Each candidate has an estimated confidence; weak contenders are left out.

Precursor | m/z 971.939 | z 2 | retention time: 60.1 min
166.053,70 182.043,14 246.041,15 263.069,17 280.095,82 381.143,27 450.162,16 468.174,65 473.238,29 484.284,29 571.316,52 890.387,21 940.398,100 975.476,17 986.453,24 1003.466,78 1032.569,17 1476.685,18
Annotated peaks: 166.053: y1+ +M(+15.99), 280.095: y2+ +N, 381.143: y3+ +T, 468.174: y4+ +S, 940.398: y8+, 890.387: b7+, 1003.466: b8+ +I, 263.069: y2-NH3+, 450.162: y4-H2O+, 975.476: a8+, 473.238: internal IPDF, 484.284: internal K(+114.04)QI, 571.316: internal SK(+114.04)QI
Sequences that fit:
1. SSEESK(+114.04)QIPDFLSTNM(+15.99), 0.90
Theoretical neutral mass: 1941.8626 Da | Explained intensity: 87% | Source protein: Dedicator of cytokinesis protein 2 (Dock2, Q8C3J5) | Residues the ladder does not order: S1-Q7, P9-L12

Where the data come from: Source organism: Mus musculus. Sample conditions: material: macrophages; treatment: vehicle (PBS); extract: K-ε-GG ubiquitin remnant peptide enrichment. Protease for the digest: trypsin. The peptide ions were fragmented by HCD; the mass spectrometer was Q Exactive.